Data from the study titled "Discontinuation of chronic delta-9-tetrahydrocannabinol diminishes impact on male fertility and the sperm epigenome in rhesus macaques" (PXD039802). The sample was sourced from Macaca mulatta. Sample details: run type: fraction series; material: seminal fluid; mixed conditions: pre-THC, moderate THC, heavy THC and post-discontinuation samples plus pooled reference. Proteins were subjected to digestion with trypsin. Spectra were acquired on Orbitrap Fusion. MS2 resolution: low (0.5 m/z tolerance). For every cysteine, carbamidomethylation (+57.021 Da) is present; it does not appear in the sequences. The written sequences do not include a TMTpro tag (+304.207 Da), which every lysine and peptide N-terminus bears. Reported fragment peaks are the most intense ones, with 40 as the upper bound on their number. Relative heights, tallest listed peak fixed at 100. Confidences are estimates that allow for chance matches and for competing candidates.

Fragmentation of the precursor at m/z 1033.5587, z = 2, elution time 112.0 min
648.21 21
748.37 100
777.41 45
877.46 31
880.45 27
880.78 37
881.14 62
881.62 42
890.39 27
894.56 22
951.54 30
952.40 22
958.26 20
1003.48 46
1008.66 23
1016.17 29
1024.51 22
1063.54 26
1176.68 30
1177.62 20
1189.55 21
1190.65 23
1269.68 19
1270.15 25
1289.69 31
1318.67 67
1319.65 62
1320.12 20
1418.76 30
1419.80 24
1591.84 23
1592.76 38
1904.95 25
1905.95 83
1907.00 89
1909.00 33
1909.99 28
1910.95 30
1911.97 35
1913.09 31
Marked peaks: 648.21 (y5), 777.41 (y6 +E), 890.39 (y7 +I), 1003.48 (y8 +L), 1189.55 (y10 +SV), 1318.67 (y11 +E), 1591.84 (y14 +GTD), 748.37 (b5), 877.46 (b6 +E), 1063.54 (b8 +SV), 1176.68 (b9 +L), 1289.69 (b10 +I), 1418.76 (b11 +E), 1024.51 (p-H2O++), 1177.62 (b9 iso1), 1319.65 (y11 iso1), 1419.80 (b11 iso1)
Likeliest peptide: GLGTDESVLIEVLCTR
Conf.: highly likely, 90%
Molecular formula: C82[13C]7H153N21[15N]2O30S
Backbone bonds with an ion: 7 of 15
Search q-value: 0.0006